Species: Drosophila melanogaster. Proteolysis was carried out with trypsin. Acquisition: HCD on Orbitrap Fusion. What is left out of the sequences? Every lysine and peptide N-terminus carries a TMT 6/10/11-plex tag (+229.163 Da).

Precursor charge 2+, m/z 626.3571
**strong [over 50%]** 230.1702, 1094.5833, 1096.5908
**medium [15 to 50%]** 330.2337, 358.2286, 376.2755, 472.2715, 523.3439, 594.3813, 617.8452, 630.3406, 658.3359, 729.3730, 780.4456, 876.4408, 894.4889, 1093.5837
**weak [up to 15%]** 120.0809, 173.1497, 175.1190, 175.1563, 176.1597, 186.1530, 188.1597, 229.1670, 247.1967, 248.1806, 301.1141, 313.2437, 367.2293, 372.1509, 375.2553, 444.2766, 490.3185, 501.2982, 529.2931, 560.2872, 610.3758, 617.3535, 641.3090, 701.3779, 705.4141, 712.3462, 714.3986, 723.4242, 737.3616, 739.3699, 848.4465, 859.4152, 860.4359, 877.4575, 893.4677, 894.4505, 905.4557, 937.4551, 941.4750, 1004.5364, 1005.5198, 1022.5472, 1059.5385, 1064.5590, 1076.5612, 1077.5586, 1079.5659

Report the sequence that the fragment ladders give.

For precursor m/z 626.3571 and charge 2+: neutral mass 1250.700 Da.

Take water plus a proton (19.018) as the start and read the y series from the C-terminus:
y1 376.2755: +357.2577 = K(+229.16)
y2 523.3439: +147.0684 = F
y3 594.3813: +71.0374 = A
y4 723.4242: +129.0429 = E
y5 780.4456: +57.0214 = G
y6 894.4889: +114.0433 = N
Interval from the last y ion to the full peptide (MH+): 357.22 = Q with the terminal +229.16

In the b series, reading runs from the N-terminus and begins at a proton (1.007):
b1 358.2286: +357.2213 = Q with the terminal +229.16
b2 472.2715: +114.0429 = N
b3 529.2931: +57.0216 = G
b4 658.3359: +129.0428 = E
b5 729.3730: +71.0371 = A
b6 876.4408: +147.0678 = F
From the last b ion to the whole peptide (MH+, less water): 357.26 = K(+229.16)

So the match is QNGEAFK, and its mass works out to 1250.702 Da.

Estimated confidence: near certain
Marked peaks: 120.0809 imm(F) | 230.1702 tag ion | 301.1141 internal-NGE | 330.2337 a1 | 358.2286 b1 | 372.1509 internal-NGEA | 376.2755 y1 | 444.2766 a2 | 472.2715 b2 | 501.2982 a3 | 523.3439 y2 | 529.2931 b3 | 594.3813 y3 | 617.3535 precursor-18^2+ | 617.8452 precursor-17^2+ | 630.3406 a4 | 641.3090 b4-17 | 658.3359 b4 | 701.3779 a5 | 705.4141 y4-18 | 712.3462 b5-17 | 723.4242 y4 | 729.3730 b5 | 780.4456 y5 | 848.4465 a6 | 859.4152 b6-17 | 876.4408 b6 | 877.4575 y6-17 | 894.4889 y6